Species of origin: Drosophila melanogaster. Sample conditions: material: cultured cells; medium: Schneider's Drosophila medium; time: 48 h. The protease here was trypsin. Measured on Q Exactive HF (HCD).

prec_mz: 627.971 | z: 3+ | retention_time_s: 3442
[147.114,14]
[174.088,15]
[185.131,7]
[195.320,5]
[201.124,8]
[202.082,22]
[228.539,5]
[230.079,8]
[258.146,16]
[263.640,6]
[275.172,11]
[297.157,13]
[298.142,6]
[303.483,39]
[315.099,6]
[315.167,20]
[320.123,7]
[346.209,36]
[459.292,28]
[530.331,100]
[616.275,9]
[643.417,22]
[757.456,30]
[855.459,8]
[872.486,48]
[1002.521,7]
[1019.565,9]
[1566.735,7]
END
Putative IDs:
* NSIDGFDNFDNIALAQK (0.99)
Modified residues: none
Molecular formula: C82H124N22O29
Theoretical neutral mass: 1880.8905 Da
Backbone bonds with an ion: 11 of 16
Protein match: Clathrin heavy chain (Chc, P29742)
Organism: Drosophila melanogaster
Order taken from the database: N1-S2, D4-N8
Fragment annotation:
* 147.11 = y1
* 275.17 = y2
* 346.21 = y3
* 459.29 = y4
* 530.33 = y5
* 643.42 = y6
* 757.46 = y7
* 872.49 = y8
* 1019.57 = y9
* 202.08 = b2
* 315.17 = b3
* 258.15 = y2-NH3
* 855.46 = y8-NH3
* 1002.52 = y9-NH3
* 297.16 = b3-H2O
* 298.14 = b3-NH3
* 616.28 = b6-H2O
* 174.09 = a2
* 185.13 = internal IA
* 201.12 = internal SI
* 230.08 = internal DN
* 320.12 = internal DGF